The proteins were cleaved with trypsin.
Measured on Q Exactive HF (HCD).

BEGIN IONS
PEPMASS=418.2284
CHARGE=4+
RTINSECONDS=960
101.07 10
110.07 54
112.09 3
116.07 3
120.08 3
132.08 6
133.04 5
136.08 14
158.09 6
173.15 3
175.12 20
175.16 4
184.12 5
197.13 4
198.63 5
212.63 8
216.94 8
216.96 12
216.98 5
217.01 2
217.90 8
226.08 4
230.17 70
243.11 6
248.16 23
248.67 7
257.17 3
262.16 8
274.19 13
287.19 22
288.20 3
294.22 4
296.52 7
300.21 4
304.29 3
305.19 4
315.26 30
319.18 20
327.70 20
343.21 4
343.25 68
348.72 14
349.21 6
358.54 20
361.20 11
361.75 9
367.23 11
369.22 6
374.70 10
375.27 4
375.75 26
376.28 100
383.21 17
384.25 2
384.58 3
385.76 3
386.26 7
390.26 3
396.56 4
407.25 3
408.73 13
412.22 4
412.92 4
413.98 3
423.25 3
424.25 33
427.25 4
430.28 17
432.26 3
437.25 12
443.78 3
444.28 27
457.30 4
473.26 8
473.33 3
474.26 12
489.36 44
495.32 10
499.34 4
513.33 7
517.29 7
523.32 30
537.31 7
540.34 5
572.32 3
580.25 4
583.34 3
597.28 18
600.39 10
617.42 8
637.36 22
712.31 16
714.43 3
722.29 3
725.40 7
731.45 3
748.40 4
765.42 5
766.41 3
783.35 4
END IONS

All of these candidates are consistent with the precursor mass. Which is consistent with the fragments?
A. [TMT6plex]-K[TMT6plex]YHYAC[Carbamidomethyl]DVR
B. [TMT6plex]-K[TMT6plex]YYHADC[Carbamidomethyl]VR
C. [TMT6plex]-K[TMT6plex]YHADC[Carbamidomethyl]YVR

Which one? C, [TMT6plex]-K[TMT6plex]YHADC[Carbamidomethyl]YVR.

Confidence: very high, 99%
Ions assigned: 230.17: cleaved tag, 110.07: H immonium, 444.28: b3++, 375.75: b2++, 358.54: b5+++, 175.12: y1+, 597.28: y4+, 712.31: y5+, 136.08: Y immonium, 274.19: y2+, 437.25: y3+, 537.31: b5++, 296.52: b3+++, 158.09: y1-NH3+, 133.04: C(cam) immonium, 783.35: y6+, 294.22: b1++, 580.25: y4-NH3+, 748.40: b8++, 413.98: prec-NH3++++, 112.09: R-NH3 immonium